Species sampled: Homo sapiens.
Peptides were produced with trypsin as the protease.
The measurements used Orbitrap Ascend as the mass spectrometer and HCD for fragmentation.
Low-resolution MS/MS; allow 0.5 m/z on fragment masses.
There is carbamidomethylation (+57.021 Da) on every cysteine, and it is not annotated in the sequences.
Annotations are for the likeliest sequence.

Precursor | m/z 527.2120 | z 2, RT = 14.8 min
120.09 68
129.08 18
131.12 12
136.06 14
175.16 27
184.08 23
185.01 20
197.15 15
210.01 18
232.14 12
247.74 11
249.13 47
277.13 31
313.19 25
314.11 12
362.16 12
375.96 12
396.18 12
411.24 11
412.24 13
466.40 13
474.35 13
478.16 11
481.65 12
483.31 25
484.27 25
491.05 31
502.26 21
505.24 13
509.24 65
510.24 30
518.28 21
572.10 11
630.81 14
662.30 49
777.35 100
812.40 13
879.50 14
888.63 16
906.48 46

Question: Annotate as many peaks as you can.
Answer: 502.26 -> y4 | 662.30 -> y5 | 777.35 -> y6 | 906.48 -> y7 | 277.13 -> b2 | 249.13 -> a2 | 518.28 -> precursor-H2O^2+

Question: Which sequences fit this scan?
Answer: FEDCTSER(+10)
Estimated confidence: secure
Other possibilities: none close

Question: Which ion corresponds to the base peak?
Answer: The signal at m/z 777.35 corresponds to y6, namely the last 6 residues (DCTSER), charge 1+.

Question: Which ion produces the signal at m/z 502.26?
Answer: m/z 502.26 is identified as y4, representing the last 4 residues (TSER), charge 1+.